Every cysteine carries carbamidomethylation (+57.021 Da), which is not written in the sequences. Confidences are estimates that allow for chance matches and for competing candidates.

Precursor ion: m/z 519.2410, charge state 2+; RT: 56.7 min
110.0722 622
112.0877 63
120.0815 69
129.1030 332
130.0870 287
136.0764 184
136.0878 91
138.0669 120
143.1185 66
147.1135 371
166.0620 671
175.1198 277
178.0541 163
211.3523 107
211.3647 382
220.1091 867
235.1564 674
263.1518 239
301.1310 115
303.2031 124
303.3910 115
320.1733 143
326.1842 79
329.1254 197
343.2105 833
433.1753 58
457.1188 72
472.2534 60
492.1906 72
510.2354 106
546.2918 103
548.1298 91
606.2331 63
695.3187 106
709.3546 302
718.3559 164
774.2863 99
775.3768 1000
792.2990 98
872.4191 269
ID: (+27.99)-HYYNEGVK
Assignment confidence: 90%
PTMs: formylation on the N-terminus; Calculated mass: 1036.4614 Da; Matched intensity: 42%; Bonds covered: 7 of 7; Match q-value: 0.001; From protein: MICOS complex subunit MIC13 homolog QIL1 (QIL1, Q9VVH3); Observed mass: 1036.467 Da
Fragment ions:
110.0722 622 (imm H)
112.0877 63 (n/a)
120.0815 69 (n/a)
129.1030 332 (y1-H2O)
130.0870 287 (y1-NH3)
136.0764 184 (imm Y)
136.0878 91 (n/a)
138.0669 120 (a1)
143.1185 66 (n/a)
147.1135 371 (y1)
166.0620 671 (b1)
175.1198 277 (n/a)
178.0541 163 (n/a)
211.3523 107 (n/a)
211.3647 382 (n/a)
220.1091 867 (n/a)
235.1564 674 (n/a)
263.1518 239 (n/a)
301.1310 115 (a2)
303.2031 124 (y3)
303.3910 115 (n/a)
320.1733 143 (n/a)
326.1842 79 (n/a)
329.1254 197 (b2)
343.2105 833 (n/a)
433.1753 58 (n/a)
457.1188 72 (n/a)
472.2534 60 (n/a)
492.1906 72 (b3)
510.2354 106 (precursor-H2O++)
546.2918 103 (y5)
548.1298 91 (n/a)
606.2331 63 (b4)
695.3187 106 (n/a)
709.3546 302 (y6)
718.3559 164 (n/a)
774.2863 99 (b6-H2O)
775.3768 1000 (n/a)
792.2990 98 (b6)
872.4191 269 (y7)

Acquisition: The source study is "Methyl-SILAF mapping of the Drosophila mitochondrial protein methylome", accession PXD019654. Organism of origin: Drosophila melanogaster. Enzyme: trypsin. For these spectra the fragmentation method was HCD.